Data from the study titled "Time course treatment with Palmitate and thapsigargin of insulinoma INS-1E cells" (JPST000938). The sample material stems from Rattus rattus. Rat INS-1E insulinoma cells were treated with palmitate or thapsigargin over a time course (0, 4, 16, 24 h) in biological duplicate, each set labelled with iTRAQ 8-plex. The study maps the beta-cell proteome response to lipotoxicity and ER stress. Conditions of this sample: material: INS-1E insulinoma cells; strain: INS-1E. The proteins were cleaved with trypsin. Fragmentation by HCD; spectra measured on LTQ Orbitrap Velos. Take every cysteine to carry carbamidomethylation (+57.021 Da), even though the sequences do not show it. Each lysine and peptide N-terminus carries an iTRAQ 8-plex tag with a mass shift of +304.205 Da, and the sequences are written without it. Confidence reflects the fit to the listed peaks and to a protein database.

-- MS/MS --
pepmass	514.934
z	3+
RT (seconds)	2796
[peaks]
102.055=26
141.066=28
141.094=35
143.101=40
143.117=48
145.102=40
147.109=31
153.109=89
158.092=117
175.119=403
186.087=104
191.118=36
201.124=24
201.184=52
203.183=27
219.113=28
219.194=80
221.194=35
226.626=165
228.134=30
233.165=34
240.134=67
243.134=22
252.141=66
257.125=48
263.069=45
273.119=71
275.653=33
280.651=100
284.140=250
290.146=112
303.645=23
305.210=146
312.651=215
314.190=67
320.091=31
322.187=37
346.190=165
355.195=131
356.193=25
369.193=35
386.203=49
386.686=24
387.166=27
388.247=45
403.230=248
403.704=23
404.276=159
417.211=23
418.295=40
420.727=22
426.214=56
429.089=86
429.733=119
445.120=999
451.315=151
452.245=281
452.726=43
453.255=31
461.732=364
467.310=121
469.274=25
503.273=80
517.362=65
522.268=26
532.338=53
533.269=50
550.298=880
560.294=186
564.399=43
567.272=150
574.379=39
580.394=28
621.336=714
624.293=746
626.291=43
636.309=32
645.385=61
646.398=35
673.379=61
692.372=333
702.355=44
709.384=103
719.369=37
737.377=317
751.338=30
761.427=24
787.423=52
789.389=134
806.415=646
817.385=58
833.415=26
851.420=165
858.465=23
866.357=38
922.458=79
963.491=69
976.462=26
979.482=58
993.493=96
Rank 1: M(ox)DGINAAFLDR [99%]
Chemical formula: C59[13C]7H107N18[15N]O21S | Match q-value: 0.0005 | From protein: Endonuclease/exonuclease/phosphatase family domain-containing protein 1 (Eepd1, Q5XI74) | Neutral mass: 1541.780 Da
Peak assignments: 175.119: y1, 290.146: y2, 403.230: y3, 550.298: y4, 275.653: y4++, 621.336: y5, 692.372: y6, 806.415: y7, 403.704: y7++, 452.245: b1, 567.272: b2, 624.293: b3, 737.377: b4, 851.420: b5, 922.458: b6, 993.493: b7, 158.092: y1-NH3, 273.119: y2-NH3, 386.203: y3-NH3, 533.269: y4-NH3, 789.389: y7-NH3, 503.273: b2-CH4SO, 560.294: b3-CH4SO, 673.379: b4-CH4SO, 719.369: b4-H2O, 787.423: b5-CH4SO, 833.415: b5-H2O, 858.465: b6-CH4SO, 976.462: b7-NH3, 709.384: a4, 186.087: internal NA, 191.118: internal AF-CO, 219.113: internal AF, 228.134: internal IN, 257.125: internal NAA, 356.193: internal GINA, 305.210: cleaved tag, 453.255: b1 isotope